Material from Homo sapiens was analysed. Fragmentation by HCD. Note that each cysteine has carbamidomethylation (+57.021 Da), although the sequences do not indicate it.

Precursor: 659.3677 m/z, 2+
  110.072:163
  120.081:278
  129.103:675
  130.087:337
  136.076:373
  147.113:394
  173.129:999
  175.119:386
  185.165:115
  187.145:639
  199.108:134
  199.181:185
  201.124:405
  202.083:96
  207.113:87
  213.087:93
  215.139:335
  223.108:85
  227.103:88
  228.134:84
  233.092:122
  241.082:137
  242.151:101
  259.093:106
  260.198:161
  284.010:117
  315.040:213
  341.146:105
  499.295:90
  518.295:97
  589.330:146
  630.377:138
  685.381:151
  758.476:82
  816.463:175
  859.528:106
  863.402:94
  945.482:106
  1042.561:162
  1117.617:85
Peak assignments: [(173.129, "a2"), (129.103, "y1-H2O"), (201.124, "b2"), (147.113, "y1"), (130.087, "y1-NH3"), (260.198, "y2"), (859.528, "y7"), (1117.617, "y9"), (758.476, "y6")]
Ranking:
#1 SLEETKEQILK, probability 0.99
Elemental formula: C57H100N14O21
Precursor error: +1.6 ppm
Bonds covered: 5 of 10
From protein: G protein pathway suppressor 2 (GPS2, Q13227)
Residues: 61-71
Precursor neutral mass: 1316.721 Da